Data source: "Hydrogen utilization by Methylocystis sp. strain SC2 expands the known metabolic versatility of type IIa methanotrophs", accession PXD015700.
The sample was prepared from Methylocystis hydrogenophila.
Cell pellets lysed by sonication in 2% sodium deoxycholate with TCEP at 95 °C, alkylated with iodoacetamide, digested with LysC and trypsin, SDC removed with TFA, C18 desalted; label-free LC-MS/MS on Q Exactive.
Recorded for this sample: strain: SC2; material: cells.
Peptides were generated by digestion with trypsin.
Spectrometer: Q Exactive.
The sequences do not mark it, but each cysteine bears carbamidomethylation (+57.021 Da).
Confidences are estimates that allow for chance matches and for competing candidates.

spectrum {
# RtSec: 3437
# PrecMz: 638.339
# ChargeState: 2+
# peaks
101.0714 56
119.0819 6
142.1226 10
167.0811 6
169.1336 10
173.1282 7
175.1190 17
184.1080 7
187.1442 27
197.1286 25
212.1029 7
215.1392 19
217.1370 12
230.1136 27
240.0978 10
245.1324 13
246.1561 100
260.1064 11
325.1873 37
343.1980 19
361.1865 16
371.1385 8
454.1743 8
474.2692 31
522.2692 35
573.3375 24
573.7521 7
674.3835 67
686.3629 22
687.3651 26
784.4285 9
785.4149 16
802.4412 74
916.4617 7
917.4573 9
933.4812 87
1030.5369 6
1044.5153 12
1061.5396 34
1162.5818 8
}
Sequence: LTQMQTVLDAR
Probability correct: 99%
Could also be: n/a
Mods: none
Formula: C53H94N16O18S
Calculated mass: 1274.6653 Da
Intensity explained: 82%
Precursor neutral mass: 1274.663 Da
Ion assignments: 175.1190 = y1 +R, 246.1561 = y2 +A, 361.1865 = y3 +D, 474.2692 = y4 +L, 573.3375 = y5 +V, 674.3835 = y6 +T, 802.4412 = y7 +Q, 933.4812 = y8 +M, 1061.5396 = y9 +Q, 1162.5818 = y10 +T, 215.1392 = b2 +LT, 343.1980 = b3 +Q, 784.4285 = y7-H2O, 785.4149 = y7-NH3, 916.4617 = y8-NH3, 1044.5153 = y9-NH3, 522.2692 = y9-H2O²⁺, 197.1286 = b2-H2O, 325.1873 = b3-H2O, 187.1442 = a2, 212.1029 = TQ-H2O internal, 230.1136 = TQ internal, 260.1064 = QM internal, 101.0714 = immonium Q